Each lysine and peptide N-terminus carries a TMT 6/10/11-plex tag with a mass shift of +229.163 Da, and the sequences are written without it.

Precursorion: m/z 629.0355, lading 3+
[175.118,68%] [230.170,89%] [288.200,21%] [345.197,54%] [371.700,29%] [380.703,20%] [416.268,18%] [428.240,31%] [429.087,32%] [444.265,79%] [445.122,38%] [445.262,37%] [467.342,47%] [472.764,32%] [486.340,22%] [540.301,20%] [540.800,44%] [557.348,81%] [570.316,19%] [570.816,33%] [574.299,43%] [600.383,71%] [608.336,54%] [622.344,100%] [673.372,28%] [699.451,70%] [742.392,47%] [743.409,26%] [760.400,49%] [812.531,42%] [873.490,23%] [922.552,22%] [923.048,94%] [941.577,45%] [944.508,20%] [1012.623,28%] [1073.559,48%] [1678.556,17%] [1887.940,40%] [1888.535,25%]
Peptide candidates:
1) ENTVSLAELVNVVLR (prob. 0.90)
Modifications: only the fixed ones
Formula: C80[13C]4H146N21[15N]O26
Error: -1.9 ppm
Share of listed intensity explained: 44%
Cleavages seen: 11 of 14
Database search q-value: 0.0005
Peak labels: y1 (175.12), tag ion (230.17), y2 (288.20), a2 (445.26), y4 (486.34), b3 (574.30), y5 (600.38), b4 (673.37), y6 (699.45), b5-H2O (742.39), b5 (760.40), y7 (812.53), b6 (873.49), y8 (941.58), b7 (944.51), y9 (1012.62), b8 (1073.56)

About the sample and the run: Enzyme used for proteolysis: trypsin. The method of fragmentation was HCD.